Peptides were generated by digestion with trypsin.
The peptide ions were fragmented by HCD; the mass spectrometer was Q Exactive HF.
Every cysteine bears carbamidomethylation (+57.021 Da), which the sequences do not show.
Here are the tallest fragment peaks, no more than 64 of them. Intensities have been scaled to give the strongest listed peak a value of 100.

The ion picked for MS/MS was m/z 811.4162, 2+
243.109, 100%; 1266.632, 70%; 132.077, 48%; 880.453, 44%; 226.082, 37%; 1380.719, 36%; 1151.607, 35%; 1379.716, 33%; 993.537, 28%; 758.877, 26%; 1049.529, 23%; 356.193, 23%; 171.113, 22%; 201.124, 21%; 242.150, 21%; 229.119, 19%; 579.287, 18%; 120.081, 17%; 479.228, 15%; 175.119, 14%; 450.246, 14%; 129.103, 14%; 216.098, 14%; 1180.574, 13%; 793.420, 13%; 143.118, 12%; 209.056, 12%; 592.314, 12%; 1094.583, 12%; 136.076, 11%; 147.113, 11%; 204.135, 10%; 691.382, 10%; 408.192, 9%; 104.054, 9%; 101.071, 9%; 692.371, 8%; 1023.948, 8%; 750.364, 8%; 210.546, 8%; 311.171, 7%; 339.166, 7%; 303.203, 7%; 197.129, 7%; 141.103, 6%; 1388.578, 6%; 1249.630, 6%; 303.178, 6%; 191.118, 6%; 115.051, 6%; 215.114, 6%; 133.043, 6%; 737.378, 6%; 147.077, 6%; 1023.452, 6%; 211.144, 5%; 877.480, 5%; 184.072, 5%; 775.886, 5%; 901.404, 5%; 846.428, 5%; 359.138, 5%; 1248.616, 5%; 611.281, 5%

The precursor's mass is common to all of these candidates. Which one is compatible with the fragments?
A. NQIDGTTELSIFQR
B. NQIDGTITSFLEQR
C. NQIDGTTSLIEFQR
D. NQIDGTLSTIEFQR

D, namely NQIDGTLSTIEFQR. Counting the matched b and y ions gives 10 for A, 11 for B, 12 for C and 14 for D.

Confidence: 99%
Matched peaks: b2 = 243.11; y11 = 1266.63; y7 = 880.45; b2-NH3 = 226.08; y12 isotope = 1380.72; y10 = 1151.61; y12 = 1379.72; y8 = 993.54; b3 = 356.19; int. LS = 201.12; int. QI = 242.15; int. ID = 229.12; y4 = 579.29; imm F = 120.08; y1 = 175.12; y3 = 450.25; y6 = 793.42; y9 = 1094.58; imm Q = 101.07; y5 = 692.37; b3-NH3 = 339.17; y11-H2O isotope = 1249.63; y2 = 303.18; a2 = 215.11; y11-H2O = 1248.62; b6-H2O = 611.28